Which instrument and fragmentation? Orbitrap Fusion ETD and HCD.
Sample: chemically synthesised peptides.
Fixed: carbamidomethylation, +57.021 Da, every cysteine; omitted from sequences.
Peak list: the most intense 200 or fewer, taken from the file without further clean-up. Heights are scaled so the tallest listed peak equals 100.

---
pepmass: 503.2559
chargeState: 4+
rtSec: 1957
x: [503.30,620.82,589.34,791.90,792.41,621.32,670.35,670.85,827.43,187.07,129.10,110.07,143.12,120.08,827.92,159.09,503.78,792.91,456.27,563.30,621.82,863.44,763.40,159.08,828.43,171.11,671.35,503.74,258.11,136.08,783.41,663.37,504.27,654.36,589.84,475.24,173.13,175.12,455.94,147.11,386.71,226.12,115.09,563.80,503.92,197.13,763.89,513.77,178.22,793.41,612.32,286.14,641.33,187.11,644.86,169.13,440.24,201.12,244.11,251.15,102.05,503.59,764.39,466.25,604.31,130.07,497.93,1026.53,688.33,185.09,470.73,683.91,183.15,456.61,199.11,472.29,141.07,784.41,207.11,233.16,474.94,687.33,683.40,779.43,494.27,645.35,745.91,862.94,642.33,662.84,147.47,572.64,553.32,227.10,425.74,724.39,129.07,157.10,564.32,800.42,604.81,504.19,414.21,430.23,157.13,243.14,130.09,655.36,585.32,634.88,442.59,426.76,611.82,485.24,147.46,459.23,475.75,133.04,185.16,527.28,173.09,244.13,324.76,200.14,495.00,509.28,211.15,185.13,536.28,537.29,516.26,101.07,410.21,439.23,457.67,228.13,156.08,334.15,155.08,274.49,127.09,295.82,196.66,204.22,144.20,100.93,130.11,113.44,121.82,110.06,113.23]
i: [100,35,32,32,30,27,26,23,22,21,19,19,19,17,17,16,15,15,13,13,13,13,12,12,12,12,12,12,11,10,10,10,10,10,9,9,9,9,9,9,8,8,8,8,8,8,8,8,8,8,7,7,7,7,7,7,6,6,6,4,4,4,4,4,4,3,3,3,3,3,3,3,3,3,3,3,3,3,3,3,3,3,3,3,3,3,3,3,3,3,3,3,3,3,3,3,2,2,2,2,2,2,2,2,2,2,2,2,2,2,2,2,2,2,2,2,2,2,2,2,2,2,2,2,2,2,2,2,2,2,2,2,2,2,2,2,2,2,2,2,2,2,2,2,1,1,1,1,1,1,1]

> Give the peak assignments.
imm Q (101.07), imm E (102.05), imm H (110.07), internal AG (129.07), a2 (143.12), internal AD-CO (159.08), imm W (159.09), b2 (171.11), y1 (175.12), internal AD (187.07), internal GW (244.11), internal DK (244.13), internal ADA (258.11), b3 (286.14), b5-H2O (410.21), y10³⁺ (414.21), y3 (440.24), b6 (485.24), y12³⁺ (509.28), y8²⁺ (513.77), y4-NH3 (536.28), y4 (553.32), y9²⁺ (563.30), y9²⁺+i (563.80), y10-H2O²⁺ (611.82), y10-NH3²⁺ (612.32), y10²⁺ (620.82), y10²⁺+i (621.32), y10²⁺+2i (621.82), y5 (654.36), y5+i (655.36), y11²⁺ (670.35), y11²⁺+i (670.85), y11²⁺+2i (671.35), y12²⁺ (763.40), y12²⁺+i (763.89), y12²⁺+2i (764.39), y6 (783.41), y6+i (784.41), y13²⁺ (791.90), y13²⁺+i (792.41), y13²⁺+2i (792.91), y13²⁺+3i (793.41), y14²⁺ (827.43), y14²⁺+i (827.92), y14²⁺+2i (828.43), y15²⁺ (862.94), y8 (1026.53)

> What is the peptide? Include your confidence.
VADAAGWVDVDKETLQHR
Assignment confidence: very strong

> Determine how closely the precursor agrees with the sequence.
A theoretical m/z of 503.2564 puts the error at -1.1 ppm.

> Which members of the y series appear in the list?
y1, y3, y4, y5, y6, y8, y9, y10, y11, y12, y13, y14 and y15.

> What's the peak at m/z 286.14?
The peak at m/z 286.14 is b3: the first 3 residues (VAD), charge 1+.